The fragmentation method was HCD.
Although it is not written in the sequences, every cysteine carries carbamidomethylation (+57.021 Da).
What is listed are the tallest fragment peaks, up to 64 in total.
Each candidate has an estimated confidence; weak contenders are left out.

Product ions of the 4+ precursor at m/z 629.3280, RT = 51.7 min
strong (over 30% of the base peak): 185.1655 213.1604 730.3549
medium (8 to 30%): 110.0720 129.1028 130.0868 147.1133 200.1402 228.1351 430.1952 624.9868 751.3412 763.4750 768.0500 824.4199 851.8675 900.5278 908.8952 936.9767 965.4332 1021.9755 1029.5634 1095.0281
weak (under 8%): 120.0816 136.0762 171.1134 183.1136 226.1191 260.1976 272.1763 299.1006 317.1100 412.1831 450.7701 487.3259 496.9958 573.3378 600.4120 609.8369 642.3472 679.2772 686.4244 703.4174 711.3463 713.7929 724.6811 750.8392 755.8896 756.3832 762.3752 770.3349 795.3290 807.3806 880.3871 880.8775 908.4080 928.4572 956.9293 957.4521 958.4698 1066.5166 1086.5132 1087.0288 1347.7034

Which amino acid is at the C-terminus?
Lysine, K.

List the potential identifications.
IVLGGSDPQHYEGNFHYINLIK
ID confidence: 0.99

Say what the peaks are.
[(110.0720, "H immonium"), (120.0816, "F immonium"), (129.1028, "y_1-H2O"), (130.0868, "y_1-NH3"), (136.0762, "Y immonium"), (147.1133, "y_1"), (171.1134, "internal LG"), (185.1655, "a_2"), (200.1402, "internal IN-CO"), (213.1604, "b_2"), (226.1191, "internal PQ"), (228.1351, "internal IN"), (260.1976, "y_2"), (317.1100, "internal GGSD"), (450.7701, "y_7^2"), (487.3259, "y_4"), (600.4120, "y_5"), (609.8369, "y_10^2"), (624.9868, "y_15^3"), (642.3472, "b_7"), (711.3463, "y_18^3"), (730.3549, "y_19^3"), (755.8896, "y_12^2"), (763.4750, "y_6"), (768.0500, "y_20^3"), (824.4199, "y_13^2"), (900.5278, "y_7"), (928.4572, "y_15-NH3^2"), (936.9767, "y_15^2"), (1066.5166, "y_18^2"), (1086.5132, "y_19-NH3^2"), (1095.0281, "y_19^2"), (1347.7034, "y_11")]

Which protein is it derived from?
Renin (REN, P00797), residues 242 to 263.

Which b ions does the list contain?
b2 and b7.

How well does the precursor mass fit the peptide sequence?
Theoretical m/z = 629.3249, thus error = +5.0 ppm.

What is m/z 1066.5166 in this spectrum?
m/z 1066.5166: y_18^2, the last 18 residues (GSDPQHYEGNFHYINLIK), charge 2+.